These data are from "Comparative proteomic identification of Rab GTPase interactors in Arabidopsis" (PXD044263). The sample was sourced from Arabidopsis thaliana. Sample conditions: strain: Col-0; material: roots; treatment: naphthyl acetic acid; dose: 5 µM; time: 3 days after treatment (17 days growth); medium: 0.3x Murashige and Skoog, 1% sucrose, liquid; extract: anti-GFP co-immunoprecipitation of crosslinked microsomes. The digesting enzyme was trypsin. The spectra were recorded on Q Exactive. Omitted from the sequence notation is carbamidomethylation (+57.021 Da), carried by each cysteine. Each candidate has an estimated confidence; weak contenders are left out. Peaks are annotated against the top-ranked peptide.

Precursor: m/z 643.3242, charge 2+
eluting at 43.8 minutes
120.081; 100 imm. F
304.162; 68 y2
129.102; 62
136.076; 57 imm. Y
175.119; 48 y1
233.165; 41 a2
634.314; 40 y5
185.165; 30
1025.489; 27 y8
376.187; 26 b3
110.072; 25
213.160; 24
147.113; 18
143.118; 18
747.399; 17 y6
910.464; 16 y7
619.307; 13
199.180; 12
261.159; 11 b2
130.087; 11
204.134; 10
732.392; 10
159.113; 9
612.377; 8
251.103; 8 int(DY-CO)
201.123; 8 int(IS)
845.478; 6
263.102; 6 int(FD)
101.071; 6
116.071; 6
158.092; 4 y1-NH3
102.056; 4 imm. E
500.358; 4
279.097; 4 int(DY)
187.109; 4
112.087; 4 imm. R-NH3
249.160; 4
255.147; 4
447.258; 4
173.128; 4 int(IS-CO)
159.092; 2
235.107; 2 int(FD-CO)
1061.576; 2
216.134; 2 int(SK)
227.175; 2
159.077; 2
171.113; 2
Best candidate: LFDYISKDER, 0.99
Formula: C58H88N14O19
Precursor mass error: -0.9 ppm
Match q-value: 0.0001
Source protein: Indole glucosinolate O-methyltransferase 5 (IGMT5, Q9SRD4)
Protein's organism: Arabidopsis thaliana